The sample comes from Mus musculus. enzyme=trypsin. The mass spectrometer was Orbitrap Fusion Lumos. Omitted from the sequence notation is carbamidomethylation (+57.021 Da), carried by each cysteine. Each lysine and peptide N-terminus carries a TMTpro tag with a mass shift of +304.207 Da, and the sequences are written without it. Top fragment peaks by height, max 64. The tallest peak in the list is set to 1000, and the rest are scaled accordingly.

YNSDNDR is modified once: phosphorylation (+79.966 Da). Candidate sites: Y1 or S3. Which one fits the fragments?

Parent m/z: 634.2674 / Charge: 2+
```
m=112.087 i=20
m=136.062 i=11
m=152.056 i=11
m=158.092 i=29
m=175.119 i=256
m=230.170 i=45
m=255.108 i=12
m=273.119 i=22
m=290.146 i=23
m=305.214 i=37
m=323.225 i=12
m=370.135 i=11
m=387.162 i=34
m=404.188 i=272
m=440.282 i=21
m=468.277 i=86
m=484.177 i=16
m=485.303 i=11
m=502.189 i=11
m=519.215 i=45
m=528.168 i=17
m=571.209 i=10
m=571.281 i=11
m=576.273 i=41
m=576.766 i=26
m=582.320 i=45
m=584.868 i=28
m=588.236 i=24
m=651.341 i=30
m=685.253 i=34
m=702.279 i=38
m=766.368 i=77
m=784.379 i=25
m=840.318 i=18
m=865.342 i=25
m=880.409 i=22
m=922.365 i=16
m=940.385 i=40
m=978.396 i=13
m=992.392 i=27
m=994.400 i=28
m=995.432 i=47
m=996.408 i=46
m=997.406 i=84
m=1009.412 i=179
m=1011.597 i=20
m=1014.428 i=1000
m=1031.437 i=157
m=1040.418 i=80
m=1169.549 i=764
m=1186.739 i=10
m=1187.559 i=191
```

Ion evidence (b(1) at 468.277 and b(2) at 582.320) fits S3, not Y1. Site assignment: S3 (YNS(+79.97)DNDR).

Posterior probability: 99%
Ions assigned: 175.12 is y(1) | 290.15 is y(2) | 404.19 is y(3) | 519.22 is y(4) | 468.28 is b(1) | 582.32 is b(2) | 978.40 is b(5) | 158.09 is y(1)-NH3 | 273.12 is y(2)-NH3 | 387.16 is y(3)-NH3 | 502.19 is y(4)-NH3 | 588.24 is y(5)-H3PO4 | 702.28 is y(6)-H3PO4 | 651.34 is b(3)-H3PO4 | 766.37 is b(4)-H3PO4 | 880.41 is b(5)-H3PO4 | 995.43 is b(6)-H3PO4 | 440.28 is a(1) | 112.09 is R-NH3 immonium | 305.21 is whole tag